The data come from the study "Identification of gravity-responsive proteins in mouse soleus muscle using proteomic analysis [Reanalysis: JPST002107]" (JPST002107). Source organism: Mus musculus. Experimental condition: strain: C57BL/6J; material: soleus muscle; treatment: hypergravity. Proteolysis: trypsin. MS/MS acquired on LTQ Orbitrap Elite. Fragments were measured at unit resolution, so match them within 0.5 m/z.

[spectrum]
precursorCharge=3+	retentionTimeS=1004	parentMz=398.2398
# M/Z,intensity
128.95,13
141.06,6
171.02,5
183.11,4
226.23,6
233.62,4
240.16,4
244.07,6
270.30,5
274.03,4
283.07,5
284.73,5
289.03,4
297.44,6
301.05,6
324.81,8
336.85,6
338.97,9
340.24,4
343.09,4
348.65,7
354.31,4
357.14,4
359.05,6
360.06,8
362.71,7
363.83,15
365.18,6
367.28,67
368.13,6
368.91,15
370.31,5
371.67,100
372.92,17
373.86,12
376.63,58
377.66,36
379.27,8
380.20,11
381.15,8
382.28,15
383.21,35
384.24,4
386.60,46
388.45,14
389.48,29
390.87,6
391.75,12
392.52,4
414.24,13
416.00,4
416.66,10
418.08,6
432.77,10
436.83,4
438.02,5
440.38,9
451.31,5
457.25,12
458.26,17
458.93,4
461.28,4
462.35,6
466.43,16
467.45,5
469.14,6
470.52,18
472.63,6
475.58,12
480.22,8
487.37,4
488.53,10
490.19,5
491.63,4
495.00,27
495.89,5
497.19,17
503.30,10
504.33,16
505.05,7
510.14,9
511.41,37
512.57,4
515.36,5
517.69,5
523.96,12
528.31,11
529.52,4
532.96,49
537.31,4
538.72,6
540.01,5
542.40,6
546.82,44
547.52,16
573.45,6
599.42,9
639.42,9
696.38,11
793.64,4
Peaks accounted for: 244.07 y2; 382.28 b4-H2O; 383.21 b4-NH3; 384.24 b4-NH3+i; 432.77 y8^2; 466.43 b9-H2O^2; 475.58 b9^2; 497.19 b5 or y9^2; 523.96 b10^2 or y10-H2O^2; 528.31 y4; 532.96 y10^2; 599.42 y5; 696.38 y6; 793.64 y7
Candidate: KAEAPPAK[Carbamidomethyl]VPK (good, 85%)
PTMs: carbamidomethylation on K8
Chemical formula: C54H93N15O15
Theoretical neutral mass: 1191.6976 Da
Intensity explained: 17%
Cleavages seen: 7 of 10
Source protein: Titin (Ttn, A2ASS6)
Residues: 11222-11232
Neutral mass: 1191.698 Da
Stretches of unproven order: A2-E3, K8-V9, P10-K11